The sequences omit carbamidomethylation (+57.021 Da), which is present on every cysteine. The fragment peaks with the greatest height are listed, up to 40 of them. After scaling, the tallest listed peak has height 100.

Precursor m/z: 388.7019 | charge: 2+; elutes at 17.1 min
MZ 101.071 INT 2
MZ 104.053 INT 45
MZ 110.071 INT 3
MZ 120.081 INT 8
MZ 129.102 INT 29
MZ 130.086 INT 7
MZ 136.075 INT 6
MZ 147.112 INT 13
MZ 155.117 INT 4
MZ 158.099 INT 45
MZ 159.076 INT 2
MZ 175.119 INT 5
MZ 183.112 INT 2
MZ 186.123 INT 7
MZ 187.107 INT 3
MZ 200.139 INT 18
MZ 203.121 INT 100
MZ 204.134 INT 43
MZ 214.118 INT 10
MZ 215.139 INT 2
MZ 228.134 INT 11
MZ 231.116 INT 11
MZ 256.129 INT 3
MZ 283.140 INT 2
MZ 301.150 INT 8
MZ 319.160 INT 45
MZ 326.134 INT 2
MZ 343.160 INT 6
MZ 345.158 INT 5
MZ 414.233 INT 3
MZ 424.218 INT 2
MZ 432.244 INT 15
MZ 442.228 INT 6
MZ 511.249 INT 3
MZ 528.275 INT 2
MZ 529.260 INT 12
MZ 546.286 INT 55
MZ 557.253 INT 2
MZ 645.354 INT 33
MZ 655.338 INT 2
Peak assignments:
y1 +K: 147.112
y2 +G: 204.134
y3 +D: 319.160
y4 +I: 432.244
y5 +N: 546.286
y6 +V: 645.354
b2 +MV: 231.116
b3 +N: 345.158
y1-H2O: 129.102
y1-NH3: 130.086
y2-H2O: 186.123
y2-NH3: 187.107
y3-H2O: 301.150
y4-H2O: 414.233
y5-H2O: 528.275
y5-NH3: 529.260
a2: 203.121
internal NI-CO: 200.139
internal VN: 214.118
internal NI: 228.134
internal NID: 343.160
internal VNID: 442.228
M immonium: 104.053
Shortlist: {"MVNIDGK": 0.99}
Mods: none; Formula: C32H57N9O11S; Monoisotopic mass: 775.3898 Da; Precursor mass error: -0.7 ppm; Cleavages seen: 6 of 6; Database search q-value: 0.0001; Taxon: Homo sapiens

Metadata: The sample material stems from Homo sapiens. Experimental condition: material: right atrium biopsy; clinical group: mitral valve regurgitation; fraction: 12. The protease used was trypsin. Spectra from Q Exactive, fragmentation method HCD.